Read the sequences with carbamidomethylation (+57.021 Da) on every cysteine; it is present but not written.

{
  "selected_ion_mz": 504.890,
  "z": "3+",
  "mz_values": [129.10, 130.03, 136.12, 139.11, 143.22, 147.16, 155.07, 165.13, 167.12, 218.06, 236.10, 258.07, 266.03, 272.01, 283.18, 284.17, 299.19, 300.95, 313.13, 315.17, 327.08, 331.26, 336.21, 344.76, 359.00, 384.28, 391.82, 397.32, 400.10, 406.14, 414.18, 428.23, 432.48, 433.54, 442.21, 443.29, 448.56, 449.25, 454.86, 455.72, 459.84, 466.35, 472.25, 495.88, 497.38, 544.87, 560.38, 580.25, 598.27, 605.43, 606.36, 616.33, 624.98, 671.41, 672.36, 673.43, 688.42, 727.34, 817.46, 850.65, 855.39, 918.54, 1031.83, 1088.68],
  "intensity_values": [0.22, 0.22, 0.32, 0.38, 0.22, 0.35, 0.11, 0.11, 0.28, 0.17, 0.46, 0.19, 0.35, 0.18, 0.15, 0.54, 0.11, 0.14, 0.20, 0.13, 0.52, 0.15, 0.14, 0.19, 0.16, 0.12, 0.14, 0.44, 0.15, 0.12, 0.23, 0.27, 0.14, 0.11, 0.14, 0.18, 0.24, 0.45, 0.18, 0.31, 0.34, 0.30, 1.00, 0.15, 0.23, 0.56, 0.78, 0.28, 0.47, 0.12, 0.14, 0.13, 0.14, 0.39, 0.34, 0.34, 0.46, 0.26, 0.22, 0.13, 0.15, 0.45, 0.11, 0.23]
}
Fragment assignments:
* 147.16 = y1 +K
* 284.17 = y2 +H
* 397.32 = y3 +L
* 560.38 = y4 +Y
* 688.42 = y5 +Q
* 817.46 = y6 +E
* 918.54 = y7 +T
* 459.84 = y7 2+
* 1088.68 = y9 +GL
* 544.87 = y9 2+
* 624.98 = y10 2+ +C
* 449.25 = y11 3+ +P
* 129.10 = y1-H2O
* 671.41 = y5-NH3
* 167.12 = b2-H3PO4
* 327.08 = b3-H3PO4
* 384.28 = b4-H3PO4
* 598.27 = b6-H3PO4
* 727.34 = b7-H3PO4
* 855.39 = b8-H3PO4
* 428.23 = b8-H3PO4 2+
* 606.36 = b10-H2O 2+
* 344.76 = y5 2+ or y8 3+
* 472.25 = prec-H3PO4 3+
* 136.12 = immonium Y
Candidates:
1. S(+79.97)PCGLTEQYLHK [0.99]
Intensity explained: 55%
Neutral mass: 1511.648 Da
Order not shown by the fragments: G4-L5

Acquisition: The sample is from Homo sapiens. Recorded for this sample: material: formalin-fixed paraffin-embedded brain tissue; clinical group: glioblastoma multiforme. What were the spectra measured on? Orbitrap Fusion Lumos. The fragment scans are low resolution (about ±0.5 m/z).